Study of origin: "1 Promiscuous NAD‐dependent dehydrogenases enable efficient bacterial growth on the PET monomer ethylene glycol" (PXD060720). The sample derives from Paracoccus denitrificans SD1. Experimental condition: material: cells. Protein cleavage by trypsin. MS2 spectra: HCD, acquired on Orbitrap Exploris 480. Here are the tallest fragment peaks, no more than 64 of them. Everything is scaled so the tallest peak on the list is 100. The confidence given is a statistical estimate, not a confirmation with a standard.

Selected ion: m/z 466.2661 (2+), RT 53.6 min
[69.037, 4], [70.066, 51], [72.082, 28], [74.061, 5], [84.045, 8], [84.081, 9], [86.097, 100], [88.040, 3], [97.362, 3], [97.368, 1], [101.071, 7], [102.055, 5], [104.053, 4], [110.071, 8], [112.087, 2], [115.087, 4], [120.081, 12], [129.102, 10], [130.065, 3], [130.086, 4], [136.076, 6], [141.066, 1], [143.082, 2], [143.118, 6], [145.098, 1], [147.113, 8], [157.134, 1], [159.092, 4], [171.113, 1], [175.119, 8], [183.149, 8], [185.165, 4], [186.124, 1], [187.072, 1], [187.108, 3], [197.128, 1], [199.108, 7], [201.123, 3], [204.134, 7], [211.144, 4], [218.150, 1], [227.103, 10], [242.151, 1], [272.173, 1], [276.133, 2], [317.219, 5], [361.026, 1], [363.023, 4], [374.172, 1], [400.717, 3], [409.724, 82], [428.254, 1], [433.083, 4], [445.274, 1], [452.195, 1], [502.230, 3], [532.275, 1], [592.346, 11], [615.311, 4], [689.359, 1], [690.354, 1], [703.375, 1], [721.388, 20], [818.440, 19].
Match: LPEFQLGK, high
Modified residues: none; Monoisotopic mass: 930.5175 Da; Error: +0.2 ppm; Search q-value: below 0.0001; From protein: Peptidoglycan glycosyltransferase (Pden_4035, A1B9A7); Location: 197-204; Protein's organism: Paracoccus denitrificans; Neutral mass: 930.518 Da; Order not fixed by the main ion series: none
Peak labels: {"147.113": "y1", "204.134": "y2", "317.219": "y3", "445.274": "y4", "592.346": "y5", "721.388": "y6", "818.440": "y7", "409.724": "y7 2+", "211.144": "b2", "615.311": "b5", "129.102": "y1-H2O", "130.086": "y1-NH3", "186.124": "y2-H2O", "187.108": "y2-NH3", "428.254": "y4-NH3", "703.375": "y6-H2O", "400.717": "y7-H2O 2+", "183.149": "a2", "143.118": "int. LG-CO", "171.113": "int. LG", "199.108": "int. PE-CO", "227.103": "int. PE", "242.151": "int. QL", "276.133": "int. FQ", "374.172": "int. PEF", "502.230": "int. PEFQ", "70.066": "imm. P", "84.045": "imm. E-H2O", "84.081": "imm. K-NH3", "86.097": "imm. L/I", "101.071": "imm. Q", "102.055": "imm. E", "120.081": "imm. F"}